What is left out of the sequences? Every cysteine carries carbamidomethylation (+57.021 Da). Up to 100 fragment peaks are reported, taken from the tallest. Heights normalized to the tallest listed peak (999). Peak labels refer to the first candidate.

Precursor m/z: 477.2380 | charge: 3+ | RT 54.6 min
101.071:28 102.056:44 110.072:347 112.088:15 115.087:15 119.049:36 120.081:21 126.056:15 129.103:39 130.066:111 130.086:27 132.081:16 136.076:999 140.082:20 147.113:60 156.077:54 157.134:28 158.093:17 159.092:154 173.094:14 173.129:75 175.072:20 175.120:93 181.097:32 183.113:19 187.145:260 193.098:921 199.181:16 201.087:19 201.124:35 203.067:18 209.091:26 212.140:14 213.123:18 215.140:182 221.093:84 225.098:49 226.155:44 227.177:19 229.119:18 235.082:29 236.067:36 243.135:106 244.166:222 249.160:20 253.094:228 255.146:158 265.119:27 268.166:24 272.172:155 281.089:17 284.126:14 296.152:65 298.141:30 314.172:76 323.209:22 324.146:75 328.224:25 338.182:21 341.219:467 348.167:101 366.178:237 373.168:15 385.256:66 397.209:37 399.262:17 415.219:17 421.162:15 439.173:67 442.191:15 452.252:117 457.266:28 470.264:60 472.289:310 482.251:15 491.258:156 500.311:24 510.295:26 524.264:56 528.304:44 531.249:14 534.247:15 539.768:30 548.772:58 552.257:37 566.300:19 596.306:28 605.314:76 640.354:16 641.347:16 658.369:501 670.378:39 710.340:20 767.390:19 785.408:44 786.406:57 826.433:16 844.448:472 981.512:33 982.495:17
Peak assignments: 175.120 y(1) +R, 272.172 y(2) +P, 385.256 y(3) +L, 472.289 y(4) +S, 658.369 y(5) +W, 844.448 y(6) +W, 981.512 y(7) +H, 491.258 y(7)++, 548.772 y(8)++ +D, 605.314 y(9)++ +L, 221.093 b(2) +GY, 158.093 y(1)-NH3, 255.146 y(2)-NH3, 640.354 y(5)-H2O, 641.347 y(5)-NH3, 826.433 y(6)-H2O, 482.251 y(7)-H2O++, 539.768 y(8)-H2O++, 596.306 y(9)-H2O++, 193.098 a(2), 173.129 internal SL-CO, 183.113 internal SL-H2O, 201.124 internal SL, 225.098 internal DH-CO, 229.119 internal LD, 253.094 internal DH, 296.152 internal HW-CO, 324.146 internal HW, 366.178 internal LDH, 373.168 internal WW, 439.173 internal DHW, 552.257 internal LDHW, 110.072 H immonium, 112.088 R-NH3 immonium, 136.076 Y immonium, 159.092 W immonium
Top candidate: GYLDHWWSLPR
Reliability: 99%
Other candidates: n/a
PTMs: none
Formula: C69H92N18O16
Precursor error: -1.2 ppm
Bonds covered: 9 of 10
Source protein: N-acetyltransferase domain-containing protein (FUG_LOCUS289744, A0A2H3FUM6)
Organism: Gibberella zeae
Neutral mass: 1428.692 Da
Another precursor seems to contribute: TLLEAIDSIEPPK, 3+, precursor 475.93. Ions: 147.113 y(1), 215.140 b(2), 244.166 y(2), 328.224 b(3), 341.219 y(3), 457.266 b(4), 470.264 y(4), 528.304 b(5), 670.378 y(6), 785.408 y(7)

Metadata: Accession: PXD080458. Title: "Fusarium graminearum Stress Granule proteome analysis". The sample comes from Fusarium graminearum. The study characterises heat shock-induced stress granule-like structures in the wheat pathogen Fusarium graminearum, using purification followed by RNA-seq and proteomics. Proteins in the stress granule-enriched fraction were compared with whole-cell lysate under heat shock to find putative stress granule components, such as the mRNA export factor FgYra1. Proteolytic enzyme: trypsin. Spectra from Q Exactive.